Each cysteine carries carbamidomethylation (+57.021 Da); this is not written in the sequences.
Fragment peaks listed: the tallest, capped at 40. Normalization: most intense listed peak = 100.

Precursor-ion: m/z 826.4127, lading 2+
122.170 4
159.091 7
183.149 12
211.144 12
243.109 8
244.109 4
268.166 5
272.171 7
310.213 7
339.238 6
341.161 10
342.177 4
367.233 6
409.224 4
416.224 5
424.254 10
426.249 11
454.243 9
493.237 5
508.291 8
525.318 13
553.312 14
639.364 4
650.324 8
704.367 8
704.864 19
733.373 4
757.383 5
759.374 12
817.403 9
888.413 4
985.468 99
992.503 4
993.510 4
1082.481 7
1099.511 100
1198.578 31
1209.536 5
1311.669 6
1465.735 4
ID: WGPLVNPESQQGSPR (0.99)
Mods: none
Elemental formula: C72H110N22O23
Theoretical neutral mass: 1650.8114 Da
Error: -0.3 ppm
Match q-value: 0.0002
Protein match: Glycinin G4 (GY4, P02858)
Location: 545-559
Taxon: Glycine max
Labelled peaks:
y2 +PR 272.171
y4 +GS 416.224
y7 +SQQ 759.374
y8 +E 888.413
y9 +P 985.468
y9(2+) 493.237
y10 +N 1099.511
y11 +V 1198.578
y12 +L 1311.669
y13(2+) +P 704.864
y14 +G 1465.735
y14(2+) 733.373
b2 +WG 244.109
b3 +P 341.161
b4 +L 454.243
b5 +V 553.312
y3-17 342.177
y10-17 1082.481
b6-17 650.324
a4 426.249
a5 525.318
precursor-18(2+) 817.403
int. PL-28 183.149
int. PL 211.144
int. GPL 268.166
int. PLV 310.213
int. GPLV 367.233
int. PLVN 424.254
immonium W 159.091

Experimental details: Sample conditions: organism: Glycine max; material: soybean protein isolate; extract: alkaline extraction, acid precipitation, soluble at pH 7.2, ultrafiltration 3 kDa. Proteins were proteolysed with trypsin. Mass spectrometer Orbitrap Exploris 480, fragmentation HCD.